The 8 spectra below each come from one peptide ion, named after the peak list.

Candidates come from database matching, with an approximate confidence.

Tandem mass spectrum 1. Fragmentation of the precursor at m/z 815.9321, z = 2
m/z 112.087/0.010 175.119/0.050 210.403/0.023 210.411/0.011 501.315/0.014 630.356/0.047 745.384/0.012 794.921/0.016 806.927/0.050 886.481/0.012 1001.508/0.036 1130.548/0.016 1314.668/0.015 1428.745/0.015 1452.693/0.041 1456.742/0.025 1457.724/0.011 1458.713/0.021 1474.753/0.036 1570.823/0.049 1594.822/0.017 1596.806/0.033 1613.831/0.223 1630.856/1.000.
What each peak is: 175.119 [y1+ +R], 501.315 [y5+], 630.356 [y6+ +E], 745.384 [y7+ +D], 886.481 [b5+], 1001.508 [b6+ +D], 1130.548 [b7+ +E], 1314.668 [b9+ +IA], 1456.742 [b11+ +AA], 1428.745 [a11+], 806.927 [p-H2O++], 1630.856 [p+], 112.087 [imm(R-NH3)]
Top hit: (tmtpro)-SNSHRDEIAAAR
Chance of being right: 90%
Cleavages seen: 5 of 11; Protein: Catenin alpha-3-like (LOC103049537, A0A9F2WLE7)

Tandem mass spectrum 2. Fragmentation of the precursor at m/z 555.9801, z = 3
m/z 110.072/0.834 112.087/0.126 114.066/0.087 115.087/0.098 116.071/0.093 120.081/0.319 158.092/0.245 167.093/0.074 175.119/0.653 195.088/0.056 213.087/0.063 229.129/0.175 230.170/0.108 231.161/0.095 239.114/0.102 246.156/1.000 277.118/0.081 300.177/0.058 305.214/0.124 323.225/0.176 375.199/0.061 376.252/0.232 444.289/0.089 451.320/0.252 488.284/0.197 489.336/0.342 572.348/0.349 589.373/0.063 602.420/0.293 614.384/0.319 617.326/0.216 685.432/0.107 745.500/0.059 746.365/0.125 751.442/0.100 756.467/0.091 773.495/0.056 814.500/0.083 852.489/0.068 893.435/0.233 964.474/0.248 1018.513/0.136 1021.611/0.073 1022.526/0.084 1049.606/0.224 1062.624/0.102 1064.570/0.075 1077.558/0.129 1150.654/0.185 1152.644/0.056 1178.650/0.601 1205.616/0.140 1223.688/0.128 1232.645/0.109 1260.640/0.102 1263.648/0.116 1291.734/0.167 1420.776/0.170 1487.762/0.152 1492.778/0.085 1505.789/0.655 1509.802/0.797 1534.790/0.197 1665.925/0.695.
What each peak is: 175.119 [y1+ +R], 246.156 [y2+ +A], 375.199 [y3+ +E], 488.284 [y4+ +L], 617.326 [y5+ +E], 746.365 [y6+ +E], 893.435 [y7+ +F], 964.474 [y8+ +A], 1077.558 [y9+ +L], 1205.616 [y10+ +Q], 231.161 [b1++ +(tmtpro)-R], 589.373 [b2+ +Q], 773.495 [b4+ +LA], 1049.606 [b6+ +FE], 1178.650 [b7+ +E], 1291.734 [b8+ +L], 1420.776 [b9+ +E], 158.092 [y1-NH3+], 229.129 [y2-NH3+], 572.348 [b2-NH3+], 685.432 [b3-NH3+], 756.467 [b4-NH3+], 745.500 [a4+], 1021.611 [a6+], 1150.654 [a7+], 1665.925 [p+], 277.118 [internal FE], 112.087 [imm(R-NH3)], 120.081 [imm(F)], 305.214 [intact tag]
Top hit: (tmtpro)-RQLAFEELEAR
Chance of being right: 99%
Cleavages seen: 10 of 10; Protein: NADH dehydrogenase [ubiquinone] 1 alpha subcomplex subunit 13 (NDUFA13, A0A9F2QZF5)

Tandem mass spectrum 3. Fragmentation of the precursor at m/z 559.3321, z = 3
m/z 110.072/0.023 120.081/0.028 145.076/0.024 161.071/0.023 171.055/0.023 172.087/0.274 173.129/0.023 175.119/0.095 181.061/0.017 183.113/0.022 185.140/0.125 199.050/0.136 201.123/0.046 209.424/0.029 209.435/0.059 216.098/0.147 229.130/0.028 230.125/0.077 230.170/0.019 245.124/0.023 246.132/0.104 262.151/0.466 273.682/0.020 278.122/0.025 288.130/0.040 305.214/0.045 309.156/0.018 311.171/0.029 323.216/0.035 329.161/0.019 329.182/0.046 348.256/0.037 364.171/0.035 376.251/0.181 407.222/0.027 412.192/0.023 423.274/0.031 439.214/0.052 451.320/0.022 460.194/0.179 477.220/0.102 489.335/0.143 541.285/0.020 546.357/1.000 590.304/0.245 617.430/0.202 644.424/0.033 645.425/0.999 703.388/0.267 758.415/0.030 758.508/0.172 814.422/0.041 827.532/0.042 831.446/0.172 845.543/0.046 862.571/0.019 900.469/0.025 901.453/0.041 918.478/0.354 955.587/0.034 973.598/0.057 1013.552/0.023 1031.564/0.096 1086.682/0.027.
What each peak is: 175.119 [y1+ +R], 590.304 [y5+], 703.388 [y6+ +L], 546.357 [b2+ +(tmtpro)-LQ], 973.598 [b6+], 1086.682 [b7+ +L], 955.587 [b6-H2O+], 311.171 [internal QSI-H2O], 329.182 [internal QSI], 120.081 [imm(F)], 305.214 [intact tag]
Top hit: (tmtpro)-LQSILNLGNFPR
Chance of being right: 90%
Cleavages seen: 4 of 11; Protein: Uncharacterized protein KIAA0355 homolog (KIAA0355, A0A9F3W114)

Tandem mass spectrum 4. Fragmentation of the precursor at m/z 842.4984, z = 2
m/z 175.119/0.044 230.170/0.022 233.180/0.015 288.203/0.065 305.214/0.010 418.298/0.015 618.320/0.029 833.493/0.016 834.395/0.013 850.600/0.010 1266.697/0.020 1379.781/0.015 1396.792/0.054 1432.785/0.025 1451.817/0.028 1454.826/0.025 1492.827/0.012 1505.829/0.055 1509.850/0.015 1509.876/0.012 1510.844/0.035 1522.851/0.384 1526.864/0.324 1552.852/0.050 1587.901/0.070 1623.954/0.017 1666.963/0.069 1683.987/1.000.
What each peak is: 175.119 [y1+ +R], 288.203 [y2+ +I], 618.320 [y5+ +NSE], 834.395 [y7+ +SE], 1266.697 [y8+ +K(tmtpro)], 418.298 [b1+ +(tmtpro)-L], 850.600 [b2+ +K(tmtpro)], 1396.792 [b7+], 1509.876 [b8+ +I], 833.493 [p-H2O++], 1683.987 [p+], 305.214 [intact tag]
Top hit: (tmtpro)-LK(tmtpro)SENSEIR
Chance of being right: 90%
Cleavages seen: 5 of 8; Protein: Protein disulfide-isomerase (P4HB, A0A9F2R4S6)

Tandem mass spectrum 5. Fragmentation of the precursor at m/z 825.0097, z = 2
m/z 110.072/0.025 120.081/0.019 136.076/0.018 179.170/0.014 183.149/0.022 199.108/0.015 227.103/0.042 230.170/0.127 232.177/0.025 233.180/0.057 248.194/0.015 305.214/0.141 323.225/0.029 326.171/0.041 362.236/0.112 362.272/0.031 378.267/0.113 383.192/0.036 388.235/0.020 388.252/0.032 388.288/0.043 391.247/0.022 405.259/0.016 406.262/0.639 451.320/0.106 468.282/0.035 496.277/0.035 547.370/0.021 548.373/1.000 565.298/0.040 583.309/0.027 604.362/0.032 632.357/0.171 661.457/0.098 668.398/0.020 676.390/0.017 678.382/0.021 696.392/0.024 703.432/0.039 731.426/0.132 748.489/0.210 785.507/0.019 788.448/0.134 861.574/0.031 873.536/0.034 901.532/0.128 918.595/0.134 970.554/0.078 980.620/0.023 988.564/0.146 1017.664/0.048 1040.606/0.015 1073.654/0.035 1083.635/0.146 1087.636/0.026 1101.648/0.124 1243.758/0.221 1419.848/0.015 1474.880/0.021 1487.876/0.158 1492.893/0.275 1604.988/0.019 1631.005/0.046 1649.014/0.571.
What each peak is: 451.320 [y1+ +K(tmtpro)], 548.373 [y2+ +P], 661.457 [y3+ +L], 748.489 [y4+ +S], 861.574 [y5+ +I], 918.595 [y6+ +G], 1017.664 [y7+ +V], 1243.758 [y9+ +PE], 406.262 [b1+ +(tmtpro)-T], 632.357 [b3+ +PE], 731.426 [b4+ +V], 788.448 [b5+ +G], 901.532 [b6+ +I], 988.564 [b7+ +S], 1101.648 [b8+ +L], 970.554 [b7-H2O+], 1083.635 [b8-H2O+], 378.267 [a1+], 604.362 [a3+], 703.432 [a4+], 873.536 [a6+], 1073.654 [a8+], 1649.014 [p+], 199.108 [internal PE-CO], 227.103 [internal PE], 326.171 [internal PEV], 383.192 [internal PEVG], 496.277 [internal PEVGI], 583.309 [internal PEVGIS], 305.214 [intact tag]
Top hit: (tmtpro)-TPEVGISLPK(tmtpro)
Chance of being right: 99%
Cleavages seen: 8 of 9; Protein: Protein AHNAK2 isoform X1 (AHNAK2, A0A9F5IB33)

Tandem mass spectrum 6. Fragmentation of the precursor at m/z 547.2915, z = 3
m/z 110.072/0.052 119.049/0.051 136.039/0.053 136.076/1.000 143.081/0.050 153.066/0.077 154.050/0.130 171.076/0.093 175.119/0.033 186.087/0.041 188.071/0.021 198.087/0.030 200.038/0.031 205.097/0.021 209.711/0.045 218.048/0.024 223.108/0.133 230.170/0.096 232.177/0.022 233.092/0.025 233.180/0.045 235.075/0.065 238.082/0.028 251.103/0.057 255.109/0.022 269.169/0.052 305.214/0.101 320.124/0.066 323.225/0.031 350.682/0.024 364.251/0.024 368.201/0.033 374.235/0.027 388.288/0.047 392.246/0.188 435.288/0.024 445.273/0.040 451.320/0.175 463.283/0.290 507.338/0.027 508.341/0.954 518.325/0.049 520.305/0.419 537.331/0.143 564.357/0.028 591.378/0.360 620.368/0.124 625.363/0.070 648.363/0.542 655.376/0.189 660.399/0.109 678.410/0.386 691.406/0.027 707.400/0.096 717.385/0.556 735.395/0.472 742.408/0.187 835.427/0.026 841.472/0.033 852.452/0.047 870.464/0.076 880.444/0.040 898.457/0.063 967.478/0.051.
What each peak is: 451.320 [y1+ +K(tmtpro)], 508.341 [y2+ +G], 655.376 [y3+ +M(ox)], 742.408 [y4+ +S], 392.246 [b1+ +(tmtpro)-S], 463.283 [b2+ +A], 520.305 [b3+ +G], 648.363 [b4+ +Q], 735.395 [b5+ +S], 898.457 [b6+ +Y], 591.378 [y3-CH4SO+], 678.410 [y4-CH4SO+], 841.472 [y5-CH4SO+], 445.273 [b2-H2O+], 717.385 [b5-H2O+], 880.444 [b6-H2O+], 967.478 [b7-H2O+], 364.251 [a1+], 435.288 [a2+], 620.368 [a4+], 707.400 [a5+], 870.464 [a6+], 186.087 [internal GQ], 223.108 [internal SY-CO], 233.092 [internal SY-H2O], 235.075 [internal SM(ox)], 251.103 [internal SY], 136.076 [imm(Y)], 305.214 [intact tag]
Top hit: (tmtpro)-SAGQSYSM(ox)GK(tmtpro)
Chance of being right: 99%
Cleavages seen: 9 of 9; Protein: Xin actin-binding repeat-containing protein 1-like (LOC103065898, A0A9F5MTW9)

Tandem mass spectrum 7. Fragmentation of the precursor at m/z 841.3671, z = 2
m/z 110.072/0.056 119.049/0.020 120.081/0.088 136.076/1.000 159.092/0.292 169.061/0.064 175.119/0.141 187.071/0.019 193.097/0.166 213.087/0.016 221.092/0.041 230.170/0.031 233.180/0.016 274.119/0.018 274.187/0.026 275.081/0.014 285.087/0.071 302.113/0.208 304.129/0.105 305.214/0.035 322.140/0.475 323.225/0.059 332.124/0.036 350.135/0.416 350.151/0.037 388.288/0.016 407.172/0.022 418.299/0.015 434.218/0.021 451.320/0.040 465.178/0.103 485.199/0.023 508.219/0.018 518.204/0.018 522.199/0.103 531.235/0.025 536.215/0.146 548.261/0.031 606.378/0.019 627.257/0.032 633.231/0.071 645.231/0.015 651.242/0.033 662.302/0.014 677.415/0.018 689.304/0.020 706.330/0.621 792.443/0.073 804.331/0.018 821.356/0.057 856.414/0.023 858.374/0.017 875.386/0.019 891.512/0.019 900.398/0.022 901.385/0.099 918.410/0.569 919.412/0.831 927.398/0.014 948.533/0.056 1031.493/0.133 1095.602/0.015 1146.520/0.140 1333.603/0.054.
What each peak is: 175.119 [y1+ +R], 274.187 [y2+ +V], 434.218 [y3+ +C(cam)], 548.261 [y4+ +N], 706.330 [y6+ +GT], 821.356 [y7+ +D], 918.410 [y8+ +P], 1031.493 [y9+ +I], 1146.520 [y10+ +D], 187.071 [b2+ +(ac)-SG], 350.135 [b3+ +Y], 536.215 [b4+ +W], 651.242 [b5+ +D], 531.235 [y4-NH3+], 689.304 [y6-NH3+], 804.331 [y7-NH3+], 900.398 [y8-H2O+], 901.385 [y8-NH3+], 169.061 [b2-H2O+], 332.124 [b3-H2O+], 518.204 [b4-H2O+], 633.231 [b5-H2O+], 322.140 [a3+], 508.219 [a4+], 193.097 [internal GY-CO], 213.087 [internal PD], 221.092 [internal GY], 274.119 [internal WD-CO], 275.081 [internal NC(cam)], 302.113 [internal WD], 350.151 [internal YW], 407.172 [internal GYW], 465.178 [internal YWD], 485.199 [internal PDGTN], 522.199 [internal GYWD], 645.231 [internal PDGTNC(cam)], 136.076 [imm(Y)], 159.092 [imm(W)]
Top hit: (ac)-SGYWDIPDGTNC(cam)VR
Chance of being right: 99%
Cleavages seen: 11 of 13; Protein: NADH dehydrogenase [ubiquinone] 1 alpha subcomplex subunit 11 (NDUFA11, A0A9F2QZW0)

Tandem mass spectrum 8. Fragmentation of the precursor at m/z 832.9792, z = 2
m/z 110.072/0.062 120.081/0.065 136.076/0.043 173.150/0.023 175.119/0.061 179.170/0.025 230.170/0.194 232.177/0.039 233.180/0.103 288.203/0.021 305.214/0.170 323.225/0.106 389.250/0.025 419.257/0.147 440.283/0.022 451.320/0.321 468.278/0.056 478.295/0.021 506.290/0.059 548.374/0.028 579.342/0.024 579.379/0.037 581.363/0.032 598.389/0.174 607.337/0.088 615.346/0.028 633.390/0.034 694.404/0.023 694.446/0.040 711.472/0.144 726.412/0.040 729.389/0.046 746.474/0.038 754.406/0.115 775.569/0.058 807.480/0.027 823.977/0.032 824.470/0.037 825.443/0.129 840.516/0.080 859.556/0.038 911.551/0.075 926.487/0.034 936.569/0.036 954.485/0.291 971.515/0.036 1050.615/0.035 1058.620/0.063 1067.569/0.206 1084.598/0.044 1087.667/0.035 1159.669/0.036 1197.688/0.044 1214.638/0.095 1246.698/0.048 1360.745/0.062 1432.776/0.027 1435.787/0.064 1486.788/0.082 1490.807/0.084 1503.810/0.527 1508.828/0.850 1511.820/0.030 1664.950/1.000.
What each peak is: 451.320 [y1+ +K(tmtpro)], 598.389 [y2+ +F], 711.472 [y3+ +L], 840.516 [y4+ +E], 911.551 [y5+ +A], 1058.620 [y6+ +F], 1159.669 [y7+ +T], 1246.698 [y8+ +S], 419.257 [b1+ +(tmtpro)-N], 506.290 [b2+ +S], 607.337 [b3+ +T], 754.406 [b4+ +F], 825.443 [b5+ +A], 954.485 [b6+ +E], 1067.569 [b7+ +L], 1214.638 [b8+ +F], 581.363 [y2-NH3+], 694.446 [y3-NH3+], 615.346 [y8-NH3++], 478.295 [a2+], 579.342 [a3+], 726.412 [a4+], 926.487 [a6+], 823.977 [p-H2O++], 824.470 [p-NH3++], 1664.950 [p+], 120.081 [imm(F)], 305.214 [intact tag]
Top hit: (tmtpro)-NSTFAELFK(tmtpro)
Chance of being right: 99%
Cleavages seen: 8 of 8; Protein: transketolase (TKTL1, A0A9F2QA18)

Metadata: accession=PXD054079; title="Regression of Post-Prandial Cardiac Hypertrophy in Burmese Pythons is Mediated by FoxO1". Sample species: Python bivittatus. Cleaved with trypsin. Measured on Q Exactive HF-X. Charge deconvolution was applied to those fragments whose charge was readable.